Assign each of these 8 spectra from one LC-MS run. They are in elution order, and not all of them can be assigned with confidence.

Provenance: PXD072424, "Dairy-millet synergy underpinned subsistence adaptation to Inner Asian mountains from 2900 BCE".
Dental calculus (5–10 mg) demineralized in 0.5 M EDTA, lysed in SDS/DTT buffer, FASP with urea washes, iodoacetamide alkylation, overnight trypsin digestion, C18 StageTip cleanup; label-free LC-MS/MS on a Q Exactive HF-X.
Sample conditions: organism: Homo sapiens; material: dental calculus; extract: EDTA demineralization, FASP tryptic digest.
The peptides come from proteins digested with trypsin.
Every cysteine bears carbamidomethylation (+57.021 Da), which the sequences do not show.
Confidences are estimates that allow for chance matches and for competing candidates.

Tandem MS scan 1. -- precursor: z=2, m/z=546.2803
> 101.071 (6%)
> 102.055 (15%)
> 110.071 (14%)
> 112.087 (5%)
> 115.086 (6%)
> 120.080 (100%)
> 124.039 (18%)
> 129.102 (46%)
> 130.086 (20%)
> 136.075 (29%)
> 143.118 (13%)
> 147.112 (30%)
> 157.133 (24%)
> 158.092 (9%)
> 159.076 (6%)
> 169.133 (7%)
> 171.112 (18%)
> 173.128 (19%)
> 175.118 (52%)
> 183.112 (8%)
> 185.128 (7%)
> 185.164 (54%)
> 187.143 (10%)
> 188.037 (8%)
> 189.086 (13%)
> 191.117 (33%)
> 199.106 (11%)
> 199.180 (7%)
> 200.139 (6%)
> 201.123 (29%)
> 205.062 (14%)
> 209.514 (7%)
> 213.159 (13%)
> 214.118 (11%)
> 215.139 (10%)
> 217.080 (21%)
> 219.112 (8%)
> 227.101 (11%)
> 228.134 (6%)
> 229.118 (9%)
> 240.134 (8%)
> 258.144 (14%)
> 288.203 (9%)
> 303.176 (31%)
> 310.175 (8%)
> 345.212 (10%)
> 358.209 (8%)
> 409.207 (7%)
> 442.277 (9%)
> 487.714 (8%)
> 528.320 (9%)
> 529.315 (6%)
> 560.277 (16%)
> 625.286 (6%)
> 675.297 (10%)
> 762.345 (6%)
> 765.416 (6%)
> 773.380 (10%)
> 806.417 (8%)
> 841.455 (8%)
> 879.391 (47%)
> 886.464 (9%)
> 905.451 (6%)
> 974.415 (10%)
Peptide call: VIGFDAADQR
Est. probability: 75%
Other candidates: another sequence or form, 25%
Precursor neutral mass: 1090.546 Da
Assignments: 120.080 = Imm-F; 185.164 = a2; 175.118 = y1; 879.391 = y8; 303.176 = y2; 560.277 = y5; 213.159 = b2; 675.297 = y6; 158.092 = y1-NH3; 101.071 = Imm-Q; 112.087 = Imm-R-NH3

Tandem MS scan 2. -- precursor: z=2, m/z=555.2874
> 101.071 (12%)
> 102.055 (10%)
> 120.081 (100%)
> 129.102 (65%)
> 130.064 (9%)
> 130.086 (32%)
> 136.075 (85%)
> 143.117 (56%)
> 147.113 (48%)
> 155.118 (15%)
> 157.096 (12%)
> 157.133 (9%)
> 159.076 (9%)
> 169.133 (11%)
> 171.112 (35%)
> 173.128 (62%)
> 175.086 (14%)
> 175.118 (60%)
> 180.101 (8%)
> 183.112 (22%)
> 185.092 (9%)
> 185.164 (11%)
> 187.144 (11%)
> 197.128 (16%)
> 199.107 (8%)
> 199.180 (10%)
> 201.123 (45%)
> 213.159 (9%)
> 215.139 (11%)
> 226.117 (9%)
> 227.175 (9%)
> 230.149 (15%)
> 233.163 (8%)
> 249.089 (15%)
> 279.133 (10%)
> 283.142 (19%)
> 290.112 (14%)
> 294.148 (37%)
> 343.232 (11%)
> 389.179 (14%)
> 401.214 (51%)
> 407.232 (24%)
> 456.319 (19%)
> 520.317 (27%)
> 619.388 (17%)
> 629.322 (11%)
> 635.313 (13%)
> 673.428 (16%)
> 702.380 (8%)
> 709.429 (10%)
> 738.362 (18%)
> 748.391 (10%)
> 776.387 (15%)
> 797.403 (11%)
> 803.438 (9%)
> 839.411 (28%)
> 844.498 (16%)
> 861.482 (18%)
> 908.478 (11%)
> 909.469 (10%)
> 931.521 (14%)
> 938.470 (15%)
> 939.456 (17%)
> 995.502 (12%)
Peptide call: TM(ox)LITPFDR
Est. probability: 60%
Other candidates: another sequence or form, 40%
Precursor neutral mass: 1108.560 Da
Assignments: 120.081 = Imm-F; 175.118 = y1; 861.482 = y7; 249.089 = b2; 635.313 = y5; 748.391 = y6; 185.092 = b2-CH4SO

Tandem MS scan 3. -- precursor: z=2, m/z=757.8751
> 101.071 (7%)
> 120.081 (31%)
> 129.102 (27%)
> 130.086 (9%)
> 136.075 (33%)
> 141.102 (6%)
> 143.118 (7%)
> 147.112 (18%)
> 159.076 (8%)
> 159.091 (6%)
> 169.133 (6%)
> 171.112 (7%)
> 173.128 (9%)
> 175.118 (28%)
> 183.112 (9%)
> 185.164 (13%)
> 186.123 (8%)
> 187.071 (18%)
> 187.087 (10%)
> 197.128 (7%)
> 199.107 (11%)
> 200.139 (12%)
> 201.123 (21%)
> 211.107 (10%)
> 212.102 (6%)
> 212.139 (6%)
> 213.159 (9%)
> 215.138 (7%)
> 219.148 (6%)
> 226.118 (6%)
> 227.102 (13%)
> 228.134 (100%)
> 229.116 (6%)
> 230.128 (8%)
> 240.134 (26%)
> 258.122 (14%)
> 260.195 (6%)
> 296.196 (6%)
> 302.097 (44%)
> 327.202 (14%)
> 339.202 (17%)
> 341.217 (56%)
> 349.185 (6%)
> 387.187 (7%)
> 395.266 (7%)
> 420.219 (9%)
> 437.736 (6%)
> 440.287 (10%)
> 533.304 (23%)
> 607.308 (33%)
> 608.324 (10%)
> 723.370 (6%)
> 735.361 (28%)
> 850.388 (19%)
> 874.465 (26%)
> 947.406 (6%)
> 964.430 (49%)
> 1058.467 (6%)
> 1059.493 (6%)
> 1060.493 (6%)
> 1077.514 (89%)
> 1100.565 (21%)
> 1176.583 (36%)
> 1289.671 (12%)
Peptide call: GEDIPEPGIPESFK
Est. probability: 80%
Other candidates: another sequence or form, 20%
Precursor neutral mass: 1513.736 Da
Assignments: 302.097 = b3; 607.308 = y5; 120.081 = Imm-F; 129.102 = y1-H2O; 874.465 = y8; 1100.565 = y10; 147.112 = y1; 187.071 = b2; 130.086 = y1-NH3; 159.076 = a2; 437.736 = y8++

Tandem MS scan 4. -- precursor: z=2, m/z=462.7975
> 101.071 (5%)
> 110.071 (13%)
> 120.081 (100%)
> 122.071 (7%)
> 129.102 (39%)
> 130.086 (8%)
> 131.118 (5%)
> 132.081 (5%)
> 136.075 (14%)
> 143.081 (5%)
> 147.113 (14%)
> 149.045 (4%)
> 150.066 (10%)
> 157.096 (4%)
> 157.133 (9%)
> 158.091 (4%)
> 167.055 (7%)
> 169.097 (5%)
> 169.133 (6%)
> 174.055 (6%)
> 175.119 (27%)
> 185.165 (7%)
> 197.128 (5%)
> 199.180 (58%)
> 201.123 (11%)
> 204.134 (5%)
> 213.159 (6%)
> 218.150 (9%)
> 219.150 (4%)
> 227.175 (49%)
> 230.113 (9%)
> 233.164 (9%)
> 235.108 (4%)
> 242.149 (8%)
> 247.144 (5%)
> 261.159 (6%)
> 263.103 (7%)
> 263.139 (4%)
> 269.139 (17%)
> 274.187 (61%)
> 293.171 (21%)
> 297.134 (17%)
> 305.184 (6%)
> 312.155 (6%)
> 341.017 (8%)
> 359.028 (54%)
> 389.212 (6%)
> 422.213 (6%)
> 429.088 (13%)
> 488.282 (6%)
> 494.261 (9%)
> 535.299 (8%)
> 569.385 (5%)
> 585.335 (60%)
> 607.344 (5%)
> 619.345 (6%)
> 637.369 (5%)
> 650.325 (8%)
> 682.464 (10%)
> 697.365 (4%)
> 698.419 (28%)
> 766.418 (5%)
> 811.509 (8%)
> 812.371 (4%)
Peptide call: ILLPVDVR
Est. probability: 98%
Modified residues: none
Mass error: +0.0 ppm
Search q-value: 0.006
Precursor neutral mass: 923.580 Da
Assignments: 274.187 = y2; 585.335 = y5; 199.180 = a2; 227.175 = b2; 698.419 = y6; 175.119 = y1; 293.171 = y5++; 811.509 = y7; 389.212 = y3; 312.155 = internal PVD; 488.282 = y4; 158.091 = y1-NH3

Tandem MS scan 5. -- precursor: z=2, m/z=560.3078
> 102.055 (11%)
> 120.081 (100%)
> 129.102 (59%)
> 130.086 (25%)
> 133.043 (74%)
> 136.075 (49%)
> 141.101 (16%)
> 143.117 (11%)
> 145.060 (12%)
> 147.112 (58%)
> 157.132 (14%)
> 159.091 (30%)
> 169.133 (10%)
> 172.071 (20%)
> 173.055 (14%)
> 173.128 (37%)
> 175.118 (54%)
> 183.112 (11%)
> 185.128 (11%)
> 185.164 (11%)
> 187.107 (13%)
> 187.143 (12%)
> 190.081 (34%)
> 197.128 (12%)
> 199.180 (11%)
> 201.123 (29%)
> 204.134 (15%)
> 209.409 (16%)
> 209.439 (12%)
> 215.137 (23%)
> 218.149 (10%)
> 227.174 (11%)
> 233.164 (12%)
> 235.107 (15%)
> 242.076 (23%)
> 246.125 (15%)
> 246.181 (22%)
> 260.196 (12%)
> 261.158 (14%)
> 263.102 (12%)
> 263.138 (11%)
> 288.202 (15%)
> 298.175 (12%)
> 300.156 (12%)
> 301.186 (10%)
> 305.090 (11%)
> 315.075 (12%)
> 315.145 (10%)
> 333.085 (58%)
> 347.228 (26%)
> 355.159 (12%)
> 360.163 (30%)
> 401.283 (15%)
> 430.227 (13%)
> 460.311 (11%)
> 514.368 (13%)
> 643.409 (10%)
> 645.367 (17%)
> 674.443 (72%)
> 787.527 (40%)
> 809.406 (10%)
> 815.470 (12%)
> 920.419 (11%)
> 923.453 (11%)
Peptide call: DGCLLTITVK
Est. probability: 98%
Modified residues: only the fixed ones
Mass error: +0.4 ppm
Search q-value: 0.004
Precursor neutral mass: 1118.601 Da
Assignments: 133.043 = Imm-C(cam); 674.443 = y6; 129.102 = y1-H2O; 147.112 = y1; 333.085 = b3; 787.527 = y7; 347.228 = y3; 130.086 = y1-NH3; 246.181 = y2; 173.055 = b2; 315.075 = b3-H2O; 145.060 = a2; 305.090 = a3; 460.311 = y4

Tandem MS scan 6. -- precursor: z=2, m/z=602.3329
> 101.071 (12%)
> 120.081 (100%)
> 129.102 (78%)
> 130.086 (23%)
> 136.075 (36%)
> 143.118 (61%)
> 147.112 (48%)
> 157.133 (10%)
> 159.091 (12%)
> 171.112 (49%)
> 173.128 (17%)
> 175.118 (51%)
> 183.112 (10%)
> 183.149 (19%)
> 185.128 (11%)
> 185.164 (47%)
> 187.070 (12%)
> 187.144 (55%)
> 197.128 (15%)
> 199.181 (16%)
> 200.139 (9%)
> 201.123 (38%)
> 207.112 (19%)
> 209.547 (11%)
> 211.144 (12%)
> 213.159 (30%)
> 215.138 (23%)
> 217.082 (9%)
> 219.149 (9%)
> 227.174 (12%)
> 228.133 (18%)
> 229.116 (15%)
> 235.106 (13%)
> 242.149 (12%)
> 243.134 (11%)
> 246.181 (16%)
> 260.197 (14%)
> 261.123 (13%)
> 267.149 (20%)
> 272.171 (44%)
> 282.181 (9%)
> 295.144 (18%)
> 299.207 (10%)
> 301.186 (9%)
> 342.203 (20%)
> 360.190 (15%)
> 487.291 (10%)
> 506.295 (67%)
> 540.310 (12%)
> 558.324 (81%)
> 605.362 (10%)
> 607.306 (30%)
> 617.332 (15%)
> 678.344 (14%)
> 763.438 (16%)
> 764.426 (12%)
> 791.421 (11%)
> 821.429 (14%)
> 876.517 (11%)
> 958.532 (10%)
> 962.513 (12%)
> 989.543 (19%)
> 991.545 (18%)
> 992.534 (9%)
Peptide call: GLADELVPYVK
Est. probability: 85%
Other candidates: another sequence or form, 15%
Modified residues: none
Mass error: -2.9 ppm
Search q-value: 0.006
Precursor neutral mass: 1202.651 Da
Assignments: 129.102 = y1-H2O; 506.295 = y4; 143.118 = a2; 171.112 = b2; 147.112 = y1; 136.075 = Imm-Y; 130.086 = y1-NH3; 342.203 = internal ELV; 246.181 = y2; 360.190 = internal VPY; 242.149 = b3; 962.513 = y8; 605.362 = y5

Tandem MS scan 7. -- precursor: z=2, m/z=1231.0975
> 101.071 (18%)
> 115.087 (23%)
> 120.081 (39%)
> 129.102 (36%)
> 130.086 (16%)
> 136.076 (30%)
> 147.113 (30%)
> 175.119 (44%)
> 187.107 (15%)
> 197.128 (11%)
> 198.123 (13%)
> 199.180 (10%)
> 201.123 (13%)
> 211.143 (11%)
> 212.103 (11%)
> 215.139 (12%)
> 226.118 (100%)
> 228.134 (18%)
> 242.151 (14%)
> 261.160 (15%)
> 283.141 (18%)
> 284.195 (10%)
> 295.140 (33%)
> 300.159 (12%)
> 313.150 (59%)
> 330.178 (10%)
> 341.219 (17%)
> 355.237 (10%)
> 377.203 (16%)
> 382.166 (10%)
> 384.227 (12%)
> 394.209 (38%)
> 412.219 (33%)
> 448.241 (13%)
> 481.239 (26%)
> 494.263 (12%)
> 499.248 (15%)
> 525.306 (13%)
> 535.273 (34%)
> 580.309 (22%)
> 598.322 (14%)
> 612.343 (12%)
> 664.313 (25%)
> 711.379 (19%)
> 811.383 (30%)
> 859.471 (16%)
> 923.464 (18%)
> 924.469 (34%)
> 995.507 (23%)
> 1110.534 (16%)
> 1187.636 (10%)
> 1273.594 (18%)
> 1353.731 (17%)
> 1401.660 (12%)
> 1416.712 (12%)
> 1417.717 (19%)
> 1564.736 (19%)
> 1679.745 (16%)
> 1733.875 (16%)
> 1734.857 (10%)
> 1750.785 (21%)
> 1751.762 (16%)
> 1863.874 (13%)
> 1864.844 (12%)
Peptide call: not identified
Precursor neutral mass: 2460.180 Da

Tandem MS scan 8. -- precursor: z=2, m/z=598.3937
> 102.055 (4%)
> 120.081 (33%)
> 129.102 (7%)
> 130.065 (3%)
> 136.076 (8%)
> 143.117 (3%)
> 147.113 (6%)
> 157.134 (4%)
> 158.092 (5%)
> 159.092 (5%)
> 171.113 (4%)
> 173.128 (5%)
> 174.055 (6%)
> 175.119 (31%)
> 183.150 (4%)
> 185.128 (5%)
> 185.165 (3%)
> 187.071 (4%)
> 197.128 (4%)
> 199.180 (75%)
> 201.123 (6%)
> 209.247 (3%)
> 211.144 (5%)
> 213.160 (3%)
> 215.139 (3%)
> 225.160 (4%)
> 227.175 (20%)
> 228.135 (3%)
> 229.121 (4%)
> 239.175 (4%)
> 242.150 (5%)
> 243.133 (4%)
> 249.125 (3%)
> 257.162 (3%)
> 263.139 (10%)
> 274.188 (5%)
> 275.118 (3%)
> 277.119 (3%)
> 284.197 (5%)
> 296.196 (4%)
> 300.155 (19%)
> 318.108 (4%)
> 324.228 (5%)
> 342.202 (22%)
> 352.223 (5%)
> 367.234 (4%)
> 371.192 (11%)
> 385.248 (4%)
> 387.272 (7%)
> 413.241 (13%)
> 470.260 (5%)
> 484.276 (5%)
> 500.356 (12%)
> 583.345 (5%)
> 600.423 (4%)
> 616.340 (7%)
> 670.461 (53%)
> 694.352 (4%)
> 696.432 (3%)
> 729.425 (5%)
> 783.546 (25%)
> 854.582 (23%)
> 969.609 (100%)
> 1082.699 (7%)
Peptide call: LIDALAVLLVR
Est. probability: 99%
Modified residues: none
Mass error: +2.4 ppm
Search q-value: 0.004
Precursor neutral mass: 1194.773 Da
Assignments: 969.609 = y9; 199.180 = a2; 670.461 = y6; 175.119 = y1; 783.546 = y7; 854.582 = y8; 342.202 = b3; 227.175 = b2; 300.155 = internal IDA; 413.241 = b4; 500.356 = y4; 371.192 = internal DALA; 1082.699 = y10; 387.272 = y3; 201.123 = internal ID-CO; 274.188 = y2; 185.128 = internal AL; 284.197 = internal LAV; 158.092 = y1-NH3; 187.071 = internal DA; 229.121 = internal ID; 385.248 = a4; 171.113 = internal AV; 157.134 = internal AL-CO; 185.165 = internal VL-CO; 257.162 = y2-NH3; 213.160 = internal VL; 696.432 = b7; 143.117 = internal AV-CO